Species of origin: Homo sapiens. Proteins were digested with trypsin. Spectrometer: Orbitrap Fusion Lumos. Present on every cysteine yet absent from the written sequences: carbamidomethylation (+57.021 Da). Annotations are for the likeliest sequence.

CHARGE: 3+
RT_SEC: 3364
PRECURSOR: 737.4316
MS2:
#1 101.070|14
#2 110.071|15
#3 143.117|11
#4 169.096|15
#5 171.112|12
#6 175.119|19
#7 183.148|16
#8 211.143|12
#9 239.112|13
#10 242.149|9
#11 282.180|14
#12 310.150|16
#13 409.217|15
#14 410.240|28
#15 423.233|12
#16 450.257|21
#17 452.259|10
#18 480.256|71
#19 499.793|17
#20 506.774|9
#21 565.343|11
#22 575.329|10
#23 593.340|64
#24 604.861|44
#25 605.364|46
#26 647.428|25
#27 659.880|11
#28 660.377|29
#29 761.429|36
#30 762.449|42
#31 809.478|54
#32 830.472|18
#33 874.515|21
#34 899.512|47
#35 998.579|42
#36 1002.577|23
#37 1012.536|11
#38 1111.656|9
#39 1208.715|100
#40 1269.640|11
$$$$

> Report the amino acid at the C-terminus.
R, that is, arginine.

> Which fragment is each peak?
175.119 y1, 647.428 y5, 762.449 y6, 899.512 y7, 450.257 y7²⁺, 998.579 y8, 499.793 y8²⁺, 1111.656 y9, 1208.715 y10, 604.861 y10²⁺, 809.478 y14²⁺, 171.112 b2, 409.217 b4, 480.256 b5, 593.340 b6, 761.429 b8, 874.515 b9, 1002.577 b10, 659.880 y11-H2O²⁺, 660.377 y11-NH3²⁺, 575.329 b6-H2O, 830.472 b16-NH3²⁺, 143.117 a2, 452.259 a5, 565.343 a6, 169.096 internal-PA, 183.148 internal-IP-CO, 211.143 internal-IP, 239.112 internal-TH, 242.149 internal-LQ, 282.180 internal-AIP, 310.150 internal-THA, 410.240 internal-PALQ, 423.233 internal-THAI, 101.070 imm(Q), 110.071 imm(H), 605.364 y10²⁺+i

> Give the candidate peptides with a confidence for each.
AVTHAIPALQPIVHDLFVLR
Confidence: 0.99

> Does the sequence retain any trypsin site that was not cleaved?
No missed sites.

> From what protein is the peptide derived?
Huntingtin (HTT, P42858), residues 1534 to 1553.